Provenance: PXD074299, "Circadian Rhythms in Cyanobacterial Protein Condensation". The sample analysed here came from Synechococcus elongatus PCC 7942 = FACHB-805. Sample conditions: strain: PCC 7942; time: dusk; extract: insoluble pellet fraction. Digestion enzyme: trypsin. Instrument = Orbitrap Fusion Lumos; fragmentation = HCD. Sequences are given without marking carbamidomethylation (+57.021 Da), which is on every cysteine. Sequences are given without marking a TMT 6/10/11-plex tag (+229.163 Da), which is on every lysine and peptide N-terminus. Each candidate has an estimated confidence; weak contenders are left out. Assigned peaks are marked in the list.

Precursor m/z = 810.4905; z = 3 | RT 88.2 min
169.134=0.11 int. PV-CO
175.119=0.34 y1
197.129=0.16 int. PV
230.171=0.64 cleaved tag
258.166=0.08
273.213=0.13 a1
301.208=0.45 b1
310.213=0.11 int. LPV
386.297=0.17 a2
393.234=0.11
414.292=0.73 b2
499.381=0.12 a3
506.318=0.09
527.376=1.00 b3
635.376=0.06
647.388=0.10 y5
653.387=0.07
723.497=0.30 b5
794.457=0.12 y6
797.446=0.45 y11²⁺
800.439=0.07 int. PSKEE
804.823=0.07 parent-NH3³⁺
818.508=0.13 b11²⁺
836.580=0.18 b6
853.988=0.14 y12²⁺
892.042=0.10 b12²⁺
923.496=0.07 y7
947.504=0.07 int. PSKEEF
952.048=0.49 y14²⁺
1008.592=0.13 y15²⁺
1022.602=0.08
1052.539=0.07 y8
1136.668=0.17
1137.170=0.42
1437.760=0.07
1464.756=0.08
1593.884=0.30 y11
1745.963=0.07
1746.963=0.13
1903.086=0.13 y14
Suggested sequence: ALLPVLPSKEEFPYVIR
Chance of being right: 99%
Modified residues: only the fixed ones; Chemical formula: C111[13C]8H191N23[15N]2O28; Calculated mass: 2428.4499 Da; Share of listed intensity explained: 83%; Neutral mass: 2428.450 Da